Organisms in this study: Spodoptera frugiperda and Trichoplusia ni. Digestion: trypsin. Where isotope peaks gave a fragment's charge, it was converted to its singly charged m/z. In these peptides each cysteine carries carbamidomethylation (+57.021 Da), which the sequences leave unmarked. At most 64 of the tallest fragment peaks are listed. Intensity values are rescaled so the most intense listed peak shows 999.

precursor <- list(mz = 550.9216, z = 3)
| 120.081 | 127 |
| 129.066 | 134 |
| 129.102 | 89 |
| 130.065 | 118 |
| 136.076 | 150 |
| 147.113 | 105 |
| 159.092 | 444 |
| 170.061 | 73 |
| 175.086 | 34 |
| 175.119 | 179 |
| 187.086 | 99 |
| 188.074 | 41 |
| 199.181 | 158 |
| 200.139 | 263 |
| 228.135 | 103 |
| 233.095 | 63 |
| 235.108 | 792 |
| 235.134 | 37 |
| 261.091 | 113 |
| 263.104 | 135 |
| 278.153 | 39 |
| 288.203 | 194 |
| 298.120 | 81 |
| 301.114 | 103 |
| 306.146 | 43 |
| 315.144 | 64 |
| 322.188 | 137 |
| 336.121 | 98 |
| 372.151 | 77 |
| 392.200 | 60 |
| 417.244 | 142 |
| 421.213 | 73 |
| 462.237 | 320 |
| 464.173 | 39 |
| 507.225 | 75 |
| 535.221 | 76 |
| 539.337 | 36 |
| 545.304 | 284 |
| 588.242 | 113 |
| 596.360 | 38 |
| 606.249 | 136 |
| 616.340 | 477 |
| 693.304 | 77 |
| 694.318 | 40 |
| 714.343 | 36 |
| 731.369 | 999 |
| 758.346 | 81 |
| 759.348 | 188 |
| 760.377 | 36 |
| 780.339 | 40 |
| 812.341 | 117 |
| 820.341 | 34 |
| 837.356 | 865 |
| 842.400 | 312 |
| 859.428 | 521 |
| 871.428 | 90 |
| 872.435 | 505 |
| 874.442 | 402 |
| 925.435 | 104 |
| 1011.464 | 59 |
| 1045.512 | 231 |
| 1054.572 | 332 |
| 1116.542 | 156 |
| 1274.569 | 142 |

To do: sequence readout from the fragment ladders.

The precursor's neutral mass is 1649.743 Da, given m/z 550.9216 and charge 3+.

y ladder from the C-terminus, baseline water + proton = 19.018:
y1 175.119: +156.101 = R
y2 288.203: +113.084 = L/I
y3 417.244: +129.041 = E
y4 545.304: +128.060 = Q
y5 616.340: +71.036 = A
y6 731.369: +115.029 = D
y7 859.428: +128.059 = Q
y8 1045.512: +186.084 = W
y9 1116.542: +71.030 = A
Gap between the last y ion and the whole peptide (MH+): 534.21 = a gap, not read here

Here is the b series, read from the N-terminus and starting from a proton (1.007):
b? 129.066: +128.059 = a gap that could be Q, or A + G
b? 301.114: +172.048 = a gap that could be D + G
b? 464.173: +163.059 = Y
b? 535.221: +71.048 = A
b? 606.249: +71.028 = A

Result: [128.059 Da][172.048 Da]YAAWQDAQELR, incomplete where a mass is shown. L = Leu or Ile.

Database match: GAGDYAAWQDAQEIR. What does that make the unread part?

GA accounts for the 128.059 gap (calc. 128.059).
GD accounts for the 172.048 gap (calc. 172.048).
The whole peptide comes to 1649.743 Da, against 1649.743 measured.

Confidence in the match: secure, 99%
Identified fragments:
m/z 129.066: b2
m/z 136.076: Y immonium
m/z 159.092: W immonium
m/z 175.119: y1
m/z 235.108: internal YA
m/z 288.203: y2
m/z 301.114: b4
m/z 306.146: internal YAA
m/z 315.144: internal WQ
m/z 336.121: internal GDY
m/z 417.244: y3
m/z 421.213: y7-H2O^2
m/z 464.173: b5
m/z 535.221: b6
m/z 545.304: y4
m/z 588.242: b7-H2O
m/z 606.249: b7
m/z 616.340: y5
m/z 714.343: y6-NH3
m/z 731.369: y6
m/z 842.400: y7-NH3
m/z 859.428: y7
m/z 1045.512: y8
m/z 1116.542: y9